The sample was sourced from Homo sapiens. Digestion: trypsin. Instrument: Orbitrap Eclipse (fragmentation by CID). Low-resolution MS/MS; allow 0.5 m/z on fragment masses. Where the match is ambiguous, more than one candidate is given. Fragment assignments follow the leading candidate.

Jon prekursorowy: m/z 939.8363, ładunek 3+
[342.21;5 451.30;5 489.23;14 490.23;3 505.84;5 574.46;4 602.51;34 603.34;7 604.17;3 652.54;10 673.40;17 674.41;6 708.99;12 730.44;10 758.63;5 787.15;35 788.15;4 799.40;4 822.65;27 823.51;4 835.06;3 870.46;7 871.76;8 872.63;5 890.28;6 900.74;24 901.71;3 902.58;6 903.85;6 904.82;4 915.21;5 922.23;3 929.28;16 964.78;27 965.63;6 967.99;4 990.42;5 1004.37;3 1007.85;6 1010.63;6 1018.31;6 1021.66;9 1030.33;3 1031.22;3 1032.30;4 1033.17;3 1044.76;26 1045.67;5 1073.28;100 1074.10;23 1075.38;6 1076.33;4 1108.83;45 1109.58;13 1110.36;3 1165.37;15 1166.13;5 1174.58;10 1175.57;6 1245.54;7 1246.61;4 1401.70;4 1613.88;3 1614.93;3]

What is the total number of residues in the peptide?
The peptide is 25 residues long.

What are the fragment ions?
451.30 y1 +K(tmtpro)
1010.63 y6
505.84 y6++
652.54 y9++ +VGH
708.99 y10++ +L
787.15 y12++ +GV
822.65 y13++ +A
871.76 y14++ +V
900.74 y15++ +G
929.28 y16++ +G
964.78 y17++ +A
1044.76 y18++ +C(cam)
1073.28 y19++ +G
1108.83 y20++ +A
1165.37 y21++ +L
342.21 b3 +(ac)-ALD
489.23 b4 +F
602.51 b5 +L
673.40 b6 +A
730.44 b7 +G
1174.58 b12
1245.54 b13 +A
1401.70 b15 +GV
1613.88 b17 +LV
490.23 b4 13C
603.34 b5 13C
674.41 b6 13C
1175.57 b12 13C
1246.61 b13 13C
1614.93 b17 13C

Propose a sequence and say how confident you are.
(ac)-ALDFLAGC(cam)AGGVAGVLVGHPFDTVK(tmtpro) - confident

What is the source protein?
Mitochondrial basic amino acids transporter (SLC25A29, Q8N8R3), residues 2 to 26.

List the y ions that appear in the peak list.
y1, y6, y9, y10, y12, y13, y14, y15, y16, y17, y18, y19, y20 and y21.